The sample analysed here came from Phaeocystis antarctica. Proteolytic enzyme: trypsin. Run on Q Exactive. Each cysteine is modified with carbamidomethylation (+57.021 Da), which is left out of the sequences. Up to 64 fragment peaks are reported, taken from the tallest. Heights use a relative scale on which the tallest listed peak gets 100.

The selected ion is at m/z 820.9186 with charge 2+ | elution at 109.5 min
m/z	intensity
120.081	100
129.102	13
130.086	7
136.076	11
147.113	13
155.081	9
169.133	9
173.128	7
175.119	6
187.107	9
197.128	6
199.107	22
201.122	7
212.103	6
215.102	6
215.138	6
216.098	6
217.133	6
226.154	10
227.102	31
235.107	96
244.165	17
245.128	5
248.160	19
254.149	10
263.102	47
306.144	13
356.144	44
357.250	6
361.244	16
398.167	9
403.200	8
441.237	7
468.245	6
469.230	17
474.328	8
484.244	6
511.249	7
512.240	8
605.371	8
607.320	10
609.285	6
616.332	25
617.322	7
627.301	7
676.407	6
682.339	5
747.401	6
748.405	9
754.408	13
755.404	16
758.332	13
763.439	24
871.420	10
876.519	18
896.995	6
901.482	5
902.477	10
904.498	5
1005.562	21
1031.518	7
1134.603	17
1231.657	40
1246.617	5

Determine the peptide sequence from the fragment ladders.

Precursor m/z 820.9186, charge 2+, neutral mass 1639.823 Da.

y series, read from the C-terminus, starting from water plus a proton (19.018):
y1 147.113: +128.095 = K
y2 248.160: +101.047 = T
y3 361.244: +113.084 = L/I
y4 474.328: +113.084 = L/I
y5 605.371: +131.043 = M
y6 676.407: +71.036 = A
y7 763.439: +87.032 = S
y8 876.519: +113.080 = L/I
y9 1005.562: +129.043 = E
y10 1134.603: +129.041 = E
y11 1231.657: +97.054 = P
From: last y ion; to: whole peptide (MH+); difference: 409.17 = a gap (residues unknown)

These steps get as far as [409.17]PEELSAMLLTK, leaving the gaps open. L stands for leucine or isoleucine, which have the same mass.

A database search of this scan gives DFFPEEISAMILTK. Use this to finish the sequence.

409.17: DFF, 409.164 by calculation
Total: 1639.817 Da calculated, 1639.823 Da from the precursor.

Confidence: confident, 99%
Peak identities: 147.113 is y1 +K, 248.160 is y2 +T, 361.244 is y3 +L, 474.328 is y4 +I, 605.371 is y5 +M, 676.407 is y6 +A, 763.439 is y7 +S, 876.519 is y8 +I, 1005.562 is y9 +E, 1134.603 is y10 +E, 1231.657 is y11 +P, 616.332 is y11++, 263.102 is b2 +DF, 129.102 is y1-H2O, 130.086 is y1-NH3, 235.107 is a2, 173.128 is int IS-CO, 197.128 is int LT-H2O, 199.107 is int PE-CO, 201.122 is int IS, 215.138 is int LT, 217.133 is int FP-CO, 227.102 is int PE, 245.128 is int FP, 356.144 is int PEE, 403.200 is int ISAM, 469.230 is int PEEI, 627.301 is int PEEISA, 120.081 is immonium F
Likely interfering peptide: TGFISQIIGPVVDVEFPNGELPK [z=3] - 244.165 is y2, 306.144 is b3, 357.250 is y3, 747.401 is b7, 754.408 is y7, 901.482 is y8